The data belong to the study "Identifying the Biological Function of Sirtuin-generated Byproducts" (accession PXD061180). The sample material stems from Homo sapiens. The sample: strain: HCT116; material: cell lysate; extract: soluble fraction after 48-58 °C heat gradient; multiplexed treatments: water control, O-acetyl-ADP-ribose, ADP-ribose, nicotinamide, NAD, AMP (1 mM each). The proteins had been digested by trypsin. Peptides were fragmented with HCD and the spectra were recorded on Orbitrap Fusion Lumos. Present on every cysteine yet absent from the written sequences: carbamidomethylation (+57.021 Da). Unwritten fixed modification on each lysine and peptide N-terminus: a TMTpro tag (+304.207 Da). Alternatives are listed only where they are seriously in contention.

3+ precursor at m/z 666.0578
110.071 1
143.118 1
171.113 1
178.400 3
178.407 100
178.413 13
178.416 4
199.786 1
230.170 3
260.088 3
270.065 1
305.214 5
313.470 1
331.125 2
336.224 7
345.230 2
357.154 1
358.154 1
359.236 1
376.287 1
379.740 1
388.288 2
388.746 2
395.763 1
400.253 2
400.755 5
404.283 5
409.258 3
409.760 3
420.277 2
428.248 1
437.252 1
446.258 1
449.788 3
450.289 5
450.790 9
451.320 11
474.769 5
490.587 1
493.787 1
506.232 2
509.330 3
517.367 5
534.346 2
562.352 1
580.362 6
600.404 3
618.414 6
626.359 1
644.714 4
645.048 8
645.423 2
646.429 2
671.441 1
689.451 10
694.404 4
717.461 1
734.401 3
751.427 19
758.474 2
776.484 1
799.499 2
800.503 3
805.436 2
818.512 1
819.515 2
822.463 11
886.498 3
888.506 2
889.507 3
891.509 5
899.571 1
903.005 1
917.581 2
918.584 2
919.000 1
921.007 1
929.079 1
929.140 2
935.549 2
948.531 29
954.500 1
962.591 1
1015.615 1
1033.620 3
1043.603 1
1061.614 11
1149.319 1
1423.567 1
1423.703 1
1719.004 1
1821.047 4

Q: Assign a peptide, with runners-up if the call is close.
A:
1. VLTASDGLLAGNEK, secure

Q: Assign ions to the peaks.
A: int. SDG = 260.088 | intact tag = 305.214 | int. ASDG = 331.125 | a1+ = 376.287 | b1+ = 404.283 | y1+ = 451.320 | b2+ = 517.367 | y2-H2O+ = 562.352 | y2+ = 580.362 | b3-H2O+ = 600.404 | b3+ = 618.414 | b4-H2O+ = 671.441 | b4+ = 689.451 | y3+ = 694.404 | y4-NH3+ = 734.401 | y4+ = 751.427 | b5-H2O+ = 758.474 | b5+ = 776.484 | y5-NH3+ = 805.436 | y5+ = 822.463 | b6+ = 891.509 | y6+ = 935.549 | b7+ = 948.531 | a8+ = 1033.620 | b8-H2O+ = 1043.603 | b8+ = 1061.614